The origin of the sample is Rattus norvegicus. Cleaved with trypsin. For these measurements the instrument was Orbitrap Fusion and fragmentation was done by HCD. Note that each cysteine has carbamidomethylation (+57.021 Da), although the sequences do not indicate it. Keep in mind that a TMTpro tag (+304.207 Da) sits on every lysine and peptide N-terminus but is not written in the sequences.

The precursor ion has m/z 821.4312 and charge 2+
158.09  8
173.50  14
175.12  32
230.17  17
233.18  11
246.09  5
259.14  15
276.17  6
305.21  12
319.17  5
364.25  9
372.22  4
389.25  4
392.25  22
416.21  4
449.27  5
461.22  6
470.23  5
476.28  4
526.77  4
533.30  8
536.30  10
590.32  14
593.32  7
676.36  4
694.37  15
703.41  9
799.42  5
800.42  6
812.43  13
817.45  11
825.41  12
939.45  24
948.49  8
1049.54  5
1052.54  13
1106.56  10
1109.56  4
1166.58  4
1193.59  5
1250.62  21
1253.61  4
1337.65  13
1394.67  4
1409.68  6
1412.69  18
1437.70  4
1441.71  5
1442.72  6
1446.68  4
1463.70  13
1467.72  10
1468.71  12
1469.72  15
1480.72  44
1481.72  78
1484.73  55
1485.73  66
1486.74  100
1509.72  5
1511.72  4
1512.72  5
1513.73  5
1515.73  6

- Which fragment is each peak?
  - 175.12: y(1)
- 939.45: b(7)
- 392.25: b(1)
- 1250.62: y(13)
- 259.14: y(2)-17
- 694.37: b(5)
- 590.32: y(6)
- 812.43: precursor-18^2+
- 1052.54: b(8)
- 305.21: cleaved tag
- 825.41: b(6)
- 817.45: y(8)
- 536.30: b(3)
- 1106.56: y(11)
- 703.41: y(7)
- 364.25: a(1)
- 158.09: y(1)-17
- 533.30: y(5)
- 948.49: y(9)
- 593.32: b(4)
- 800.42: y(8)-17
- 276.17: y(2)
- 449.27: b(2)
- 1049.54: y(10)
- 1193.59: y(12)
- 372.22: y(3)-17
- 676.36: b(5)-18
- 389.25: y(3)
- 1109.56: b(9)
- 476.28: y(4)
- 1166.58: b(10)
- 1253.61: b(11)

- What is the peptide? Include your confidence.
  SGSGTMNLGGSLTR [99%]

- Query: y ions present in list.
  y1, y2, y3, y4, y5, y6, y7, y8, y9, y10, y11, y12 and y13.